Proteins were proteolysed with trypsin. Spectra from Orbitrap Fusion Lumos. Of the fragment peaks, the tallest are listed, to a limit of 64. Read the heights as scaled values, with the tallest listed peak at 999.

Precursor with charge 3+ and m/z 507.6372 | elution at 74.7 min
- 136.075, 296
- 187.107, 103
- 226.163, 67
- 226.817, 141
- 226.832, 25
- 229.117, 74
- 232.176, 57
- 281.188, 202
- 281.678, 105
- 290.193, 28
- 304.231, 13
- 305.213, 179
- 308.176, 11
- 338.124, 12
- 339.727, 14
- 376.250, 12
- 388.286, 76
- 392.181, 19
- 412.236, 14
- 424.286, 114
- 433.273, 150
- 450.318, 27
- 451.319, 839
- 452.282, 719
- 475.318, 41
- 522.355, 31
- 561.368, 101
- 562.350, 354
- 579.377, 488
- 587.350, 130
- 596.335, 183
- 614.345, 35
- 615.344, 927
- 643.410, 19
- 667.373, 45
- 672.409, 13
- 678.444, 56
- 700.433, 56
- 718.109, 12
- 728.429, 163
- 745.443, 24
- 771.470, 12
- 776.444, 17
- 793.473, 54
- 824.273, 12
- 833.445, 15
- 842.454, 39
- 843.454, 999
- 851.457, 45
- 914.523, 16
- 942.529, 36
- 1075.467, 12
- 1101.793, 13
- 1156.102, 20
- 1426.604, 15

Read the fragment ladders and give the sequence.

The precursor appears at m/z 507.6372 with charge 3+; its neutral mass is 1519.890 Da.

y ions in order from the C-terminus, measured from water plus a proton (19.018):
y1 451.319: +432.301 = K(+304.21)
y2 579.377: +128.058 = Q
y3 678.444: +99.067 = V
y4 793.473: +115.029 = D
Delta (MH+ - last y): 727.42 = unidentified residues

b ladder as read from the N-terminus, with a proton (1.007) as the base:
b1 452.282: +451.275 = F with the terminal +304.21
b2 615.344: +163.062 = Y
b3 728.429: +113.085 = L/I
b4 843.454: +115.025 = D
b5 942.529: +99.075 = V
Step from the last b ion to MH+ less water: 560.36 = a gap that fits K(+304.21) + Q (order open)

For the matched peptide, (tmtpro)-FYLDVQK(tmtpro), the calculated mass is 1519.890 Da. Caveat: nothing in these steps tells L from I.

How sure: 0.99
Matched peaks:
m/z 136.075: imm Y
m/z 226.163: y1++
m/z 229.117: int(LD)
m/z 281.678: y2-NH3++
m/z 290.193: y2++
m/z 305.213: cleaved tag
m/z 339.727: y3++
m/z 392.181: int(YLD)
m/z 424.286: a1+
m/z 451.319: y1+
m/z 452.282: b1+
m/z 561.368: y2-H2O+
m/z 562.350: y2-NH3+
m/z 579.377: y2+
m/z 587.350: a2+
m/z 615.344: b2+
m/z 678.444: y3+
m/z 700.433: a3+
m/z 728.429: b3+
m/z 776.444: y4-NH3+
m/z 793.473: y4+
m/z 843.454: b4+
m/z 914.523: a5+
m/z 942.529: b5+